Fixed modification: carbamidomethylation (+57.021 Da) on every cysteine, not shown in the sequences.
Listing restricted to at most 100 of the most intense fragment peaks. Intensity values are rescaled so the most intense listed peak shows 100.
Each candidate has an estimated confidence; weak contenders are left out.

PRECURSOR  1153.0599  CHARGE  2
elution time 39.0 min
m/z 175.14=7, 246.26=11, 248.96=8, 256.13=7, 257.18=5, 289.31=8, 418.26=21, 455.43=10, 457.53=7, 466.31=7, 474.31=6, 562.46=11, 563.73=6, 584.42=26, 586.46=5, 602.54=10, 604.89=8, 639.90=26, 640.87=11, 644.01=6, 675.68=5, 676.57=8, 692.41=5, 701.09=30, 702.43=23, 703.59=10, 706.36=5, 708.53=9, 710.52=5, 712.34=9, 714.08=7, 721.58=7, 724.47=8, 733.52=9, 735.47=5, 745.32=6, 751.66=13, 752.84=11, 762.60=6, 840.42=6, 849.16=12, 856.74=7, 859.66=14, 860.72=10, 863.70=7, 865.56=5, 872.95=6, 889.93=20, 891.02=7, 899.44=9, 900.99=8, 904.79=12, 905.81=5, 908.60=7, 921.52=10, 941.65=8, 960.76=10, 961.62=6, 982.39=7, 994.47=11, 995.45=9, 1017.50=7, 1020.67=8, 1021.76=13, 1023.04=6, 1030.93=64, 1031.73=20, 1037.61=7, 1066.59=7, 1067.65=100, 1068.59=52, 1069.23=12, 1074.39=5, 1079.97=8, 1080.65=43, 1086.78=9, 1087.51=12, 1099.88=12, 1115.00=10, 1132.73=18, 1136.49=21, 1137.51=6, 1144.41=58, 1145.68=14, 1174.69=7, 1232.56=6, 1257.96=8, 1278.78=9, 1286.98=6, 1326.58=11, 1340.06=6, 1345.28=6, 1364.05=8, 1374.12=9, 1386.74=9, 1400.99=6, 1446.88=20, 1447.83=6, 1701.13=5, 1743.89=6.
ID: AVFHEFKGGSASPAEVEGSGDVK [firm, 99%]
Error: +1.3 ppm
Intensity explained: 25%
Neutral mass: 2304.105 Da
Order not fixed by the main ion series: A1-F3, F6-K7, G8-A11, P13-A14, E15-E17, G18-S19, G20-D21, V22-K23
Peak assignments: 246.26 [y2] | 418.26 [y4] | 562.46 [y6] | 1087.51 [y11] | 1174.69 [y12] | 1446.88 [y16] | 994.47 [y20²⁺] | 455.43 [b4] | 584.42 [b5] | 859.66 [b7] | 1386.74 [b14] | 1743.89 [b17] | 1030.93 [b21²⁺] | 899.44 [b8-NH3] | 1144.41 [precursor-H2O²⁺] | 860.72 [b7+i] | 1447.83 [y16+i]

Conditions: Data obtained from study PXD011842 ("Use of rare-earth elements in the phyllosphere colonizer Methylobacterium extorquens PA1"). The sample originates from Methylorubrum extorquens PA1. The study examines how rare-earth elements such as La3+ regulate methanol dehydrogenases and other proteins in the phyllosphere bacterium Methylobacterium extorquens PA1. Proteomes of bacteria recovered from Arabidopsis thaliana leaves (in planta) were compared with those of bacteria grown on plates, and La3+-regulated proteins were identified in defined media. Sample details: strain: PA1; material: bacterial cells. The sample was digested using trypsin. Fragmentation was carried out by HCD, with Orbitrap Fusion as the instrument. Low-resolution MS/MS; allow 0.5 m/z on fragment masses.